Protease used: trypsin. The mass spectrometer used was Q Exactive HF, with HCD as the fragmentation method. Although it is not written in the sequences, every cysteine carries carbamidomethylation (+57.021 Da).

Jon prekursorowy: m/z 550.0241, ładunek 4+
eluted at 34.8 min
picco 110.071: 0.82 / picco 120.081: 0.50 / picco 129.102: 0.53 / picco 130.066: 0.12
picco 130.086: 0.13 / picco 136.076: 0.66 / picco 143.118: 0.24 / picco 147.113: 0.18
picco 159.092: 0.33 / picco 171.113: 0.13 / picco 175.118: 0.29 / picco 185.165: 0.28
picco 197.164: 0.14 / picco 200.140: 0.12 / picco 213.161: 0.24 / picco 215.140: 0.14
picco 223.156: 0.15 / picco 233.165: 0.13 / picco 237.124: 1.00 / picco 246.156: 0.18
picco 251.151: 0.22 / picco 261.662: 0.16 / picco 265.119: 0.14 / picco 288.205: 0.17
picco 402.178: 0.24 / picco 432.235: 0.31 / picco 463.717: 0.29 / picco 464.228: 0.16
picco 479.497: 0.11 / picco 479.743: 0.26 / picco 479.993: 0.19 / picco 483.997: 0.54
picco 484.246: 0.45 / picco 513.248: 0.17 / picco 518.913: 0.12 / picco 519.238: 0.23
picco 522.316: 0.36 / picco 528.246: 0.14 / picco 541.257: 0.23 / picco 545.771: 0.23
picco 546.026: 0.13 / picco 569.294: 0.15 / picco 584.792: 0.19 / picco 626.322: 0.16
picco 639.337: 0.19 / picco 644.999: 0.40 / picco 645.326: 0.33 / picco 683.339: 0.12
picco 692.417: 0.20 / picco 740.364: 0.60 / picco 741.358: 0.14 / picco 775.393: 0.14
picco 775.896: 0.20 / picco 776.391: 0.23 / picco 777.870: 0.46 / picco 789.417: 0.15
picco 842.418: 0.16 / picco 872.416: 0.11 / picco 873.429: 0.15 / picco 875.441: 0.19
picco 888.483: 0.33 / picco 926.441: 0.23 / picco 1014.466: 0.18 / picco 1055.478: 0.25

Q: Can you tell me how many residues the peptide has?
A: The peptide is 18 residues long.

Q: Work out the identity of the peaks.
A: 175.118 = y1+ +R, 246.156 = y2+ +A, 432.235 = y3+ +W, 569.294 = y4+ +H, 683.339 = y5+ +N, 740.364 = y6+ +G, 926.441 = y7+ +W, 463.717 = y7++, 1055.478 = y8+ +E, 528.246 = y8++, 584.792 = y9++ +I, 777.870 = y13++, 518.913 = y13+++, 644.999 = y16+++ +HLK, 483.997 = y16++++, 265.119 = b2+ +TY, 402.178 = b3+ +H, 519.238 = y8-H2O++, 626.322 = b5-NH3+, 237.124 = a2+, 545.771 = prec-NH3++++, 223.156 = HL-CO internal, 251.151 = HL internal, 110.071 = imm H, 136.076 = imm Y, 159.092 = imm W, 484.246 = y16++++ isotope, 546.026 = prec-NH3++++ isotope

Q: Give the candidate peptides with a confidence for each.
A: {"TYHLKPGTMIEWGNHWAR": "near certain, 99%"}